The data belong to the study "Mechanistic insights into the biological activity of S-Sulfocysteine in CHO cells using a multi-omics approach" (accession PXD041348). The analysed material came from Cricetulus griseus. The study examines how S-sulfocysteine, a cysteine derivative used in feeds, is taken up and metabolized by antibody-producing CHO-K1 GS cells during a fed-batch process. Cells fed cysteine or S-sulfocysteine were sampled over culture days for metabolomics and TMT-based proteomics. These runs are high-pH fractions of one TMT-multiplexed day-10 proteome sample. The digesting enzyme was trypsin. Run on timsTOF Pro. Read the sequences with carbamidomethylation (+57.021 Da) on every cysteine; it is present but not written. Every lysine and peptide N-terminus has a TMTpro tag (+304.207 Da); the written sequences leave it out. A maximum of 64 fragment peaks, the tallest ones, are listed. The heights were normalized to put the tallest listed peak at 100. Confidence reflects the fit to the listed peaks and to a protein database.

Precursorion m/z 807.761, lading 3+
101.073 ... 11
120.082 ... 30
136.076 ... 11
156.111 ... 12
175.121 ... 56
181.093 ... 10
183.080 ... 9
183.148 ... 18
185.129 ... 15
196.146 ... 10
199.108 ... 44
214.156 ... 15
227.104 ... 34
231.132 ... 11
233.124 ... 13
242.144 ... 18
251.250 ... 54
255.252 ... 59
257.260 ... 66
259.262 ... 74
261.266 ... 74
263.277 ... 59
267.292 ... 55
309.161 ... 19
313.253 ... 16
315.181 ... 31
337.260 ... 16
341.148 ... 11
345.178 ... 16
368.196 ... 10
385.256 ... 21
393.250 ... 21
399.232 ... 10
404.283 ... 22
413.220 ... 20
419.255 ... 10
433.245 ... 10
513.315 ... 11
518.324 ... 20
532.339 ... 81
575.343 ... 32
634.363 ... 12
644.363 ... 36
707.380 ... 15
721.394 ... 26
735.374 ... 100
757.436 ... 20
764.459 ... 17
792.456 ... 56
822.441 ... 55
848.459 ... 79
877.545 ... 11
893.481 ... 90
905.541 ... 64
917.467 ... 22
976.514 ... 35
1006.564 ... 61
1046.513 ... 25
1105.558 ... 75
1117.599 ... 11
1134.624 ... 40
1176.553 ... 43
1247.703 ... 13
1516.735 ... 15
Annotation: 175.121 is y1 +R, 385.256 is y3 +PL, 513.315 is y4 +Q, 757.436 is y6 +ML, 917.467 is y7 +C, 1046.513 is y8 +E, 1516.735 is y12, 404.283 is b1 +V, 532.339 is b2 +Q, 792.456 is b4 +PY, 905.541 is b5 +I, 764.459 is a4, 877.545 is a5, 136.076 is imm(Y)
Leading candidate: VQPYIPELMECMLQPLR
Confidence in the match: 0.99
Runners-up: none close
Modified residues: only the fixed ones; Monoisotopic mass: 2420.2591 Da; Share of listed intensity explained: 21%; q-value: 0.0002; Precursor neutral mass: 2420.261 Da